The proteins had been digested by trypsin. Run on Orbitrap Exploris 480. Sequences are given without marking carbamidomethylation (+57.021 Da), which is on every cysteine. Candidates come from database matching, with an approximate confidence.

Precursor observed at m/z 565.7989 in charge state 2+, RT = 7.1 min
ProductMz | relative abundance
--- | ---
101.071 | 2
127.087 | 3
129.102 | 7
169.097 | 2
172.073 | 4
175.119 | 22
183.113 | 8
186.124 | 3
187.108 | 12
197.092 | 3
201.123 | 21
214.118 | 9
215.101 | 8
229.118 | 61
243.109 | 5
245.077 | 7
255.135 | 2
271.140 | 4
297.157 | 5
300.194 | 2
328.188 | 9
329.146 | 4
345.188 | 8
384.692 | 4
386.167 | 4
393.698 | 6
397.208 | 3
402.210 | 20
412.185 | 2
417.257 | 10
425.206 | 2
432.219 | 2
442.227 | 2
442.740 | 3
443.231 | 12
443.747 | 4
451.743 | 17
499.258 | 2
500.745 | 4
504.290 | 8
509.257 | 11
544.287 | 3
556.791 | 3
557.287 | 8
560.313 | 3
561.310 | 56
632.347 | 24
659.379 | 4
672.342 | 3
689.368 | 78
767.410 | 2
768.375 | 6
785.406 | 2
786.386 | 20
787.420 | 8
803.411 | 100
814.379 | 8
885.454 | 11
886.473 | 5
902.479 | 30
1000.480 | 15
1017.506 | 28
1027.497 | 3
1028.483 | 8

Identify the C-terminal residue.
R, arginine.

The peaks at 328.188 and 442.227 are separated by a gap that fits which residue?
The residue matching the gap of 114.039 is asparagine (N), residue mass 114.043.

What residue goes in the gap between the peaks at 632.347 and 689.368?
The gap equals 57.021 and corresponds to glycine (G), which has a residue mass of 57.021.

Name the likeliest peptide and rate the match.
  IDVNGAGSGGKR	very high

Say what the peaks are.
{"NG internal": 172.073, "y1": 175.119, "GK internal": 186.124, "DV-CO internal": 187.108, "a2": 201.123, "VN internal": 214.118, "DV internal": 215.101, "b2": 229.118, "NGA internal": 243.109, "VNG internal": 271.140, "a3": 300.194, "b3": 328.188, "DVN internal": 329.146, "y8^2": 345.188, "DVNG internal": 386.167, "y9-NH3^2": 393.698, "y9^2": 402.210, "y4": 417.257, "b4-NH3": 425.206, "b4": 442.227, "y10-H2O^2": 442.740, "y10-NH3^2": 443.231, "y10^2": 451.743, "y11-NH3^2": 500.745, "y5": 504.290, "y11^2": 509.257, "y6-NH3": 544.287, "precursor-H2O^2": 556.791, "precursor-NH3^2": 557.287, "y6": 561.310, "y7": 632.347, "y8-NH3": 672.342, "y8": 689.368, "y9-H2O": 785.406, "y9-NH3": 786.386, "y9": 803.411, "y10-NH3": 885.454, "y10": 902.479, "y11-NH3": 1000.480, "y11": 1017.506}